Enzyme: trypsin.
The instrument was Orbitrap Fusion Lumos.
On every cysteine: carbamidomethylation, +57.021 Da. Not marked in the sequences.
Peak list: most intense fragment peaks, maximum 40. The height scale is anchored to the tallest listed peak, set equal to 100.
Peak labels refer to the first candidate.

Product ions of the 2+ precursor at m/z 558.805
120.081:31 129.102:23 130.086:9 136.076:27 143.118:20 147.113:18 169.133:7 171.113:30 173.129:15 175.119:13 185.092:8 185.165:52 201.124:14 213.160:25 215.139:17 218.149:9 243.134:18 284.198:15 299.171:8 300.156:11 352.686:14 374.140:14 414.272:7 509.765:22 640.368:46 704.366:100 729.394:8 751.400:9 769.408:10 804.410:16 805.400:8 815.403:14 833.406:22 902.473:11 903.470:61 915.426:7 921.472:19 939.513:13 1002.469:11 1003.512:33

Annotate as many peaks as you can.
704.37: y6, 640.37: y6-CH4SO, 1003.51: y9, 171.11: b2, 129.10: y1-H2O, 833.41: y7, 143.12: a2, 147.11: y1, 284.20: b3, 352.69: y6^2, 374.14: int. PEM[Oxidation], 815.40: y7-H2O, 201.12: y2-NH3, 939.51: y9-CH4SO, 300.16: int. GLE, 769.41: y7-CH4SO, 218.15: y2, 130.09: y1-NH3, 414.27: y4-CH4SO

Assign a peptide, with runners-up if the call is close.
LGLEPEM[Oxidation]IAK - 99%